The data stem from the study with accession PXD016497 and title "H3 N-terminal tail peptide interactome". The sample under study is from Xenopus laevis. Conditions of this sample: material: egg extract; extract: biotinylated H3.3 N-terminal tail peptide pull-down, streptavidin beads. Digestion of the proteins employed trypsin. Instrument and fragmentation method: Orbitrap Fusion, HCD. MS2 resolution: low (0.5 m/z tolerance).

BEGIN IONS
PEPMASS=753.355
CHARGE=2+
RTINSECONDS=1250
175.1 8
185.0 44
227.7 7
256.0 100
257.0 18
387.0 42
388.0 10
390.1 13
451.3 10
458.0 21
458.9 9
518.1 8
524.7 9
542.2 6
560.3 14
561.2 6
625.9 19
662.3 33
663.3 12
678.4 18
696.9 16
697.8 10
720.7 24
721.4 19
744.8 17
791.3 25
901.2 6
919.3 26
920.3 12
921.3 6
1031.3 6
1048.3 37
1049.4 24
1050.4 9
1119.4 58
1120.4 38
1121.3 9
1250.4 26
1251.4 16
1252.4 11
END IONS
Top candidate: (+42.01)-AAAMAEQEGSKGSAR
Estimated confidence: almost certain
PTMs: acetylation on the N-terminus
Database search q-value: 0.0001
Matched peaks:
175.1 → y1
185.0 → b2
256.0 → b3
387.0 → b4
388.0 → b4 isotope
390.1 → y4
451.3 → y9-H2O++
458.0 → b5
458.9 → b5 isotope
518.1 → y5
524.7 → y10++
560.3 → y11++
625.9 → y12++
662.3 → y7
663.3 → y7 isotope
696.9 → y14++
791.3 → y8
901.2 → b9
919.3 → y9
920.3 → y9 isotope
1031.3 → y10-NH3
1048.3 → y10
1049.4 → y10 isotope
1119.4 → y11
1120.4 → y11 isotope
1250.4 → y12
1251.4 → y12 isotope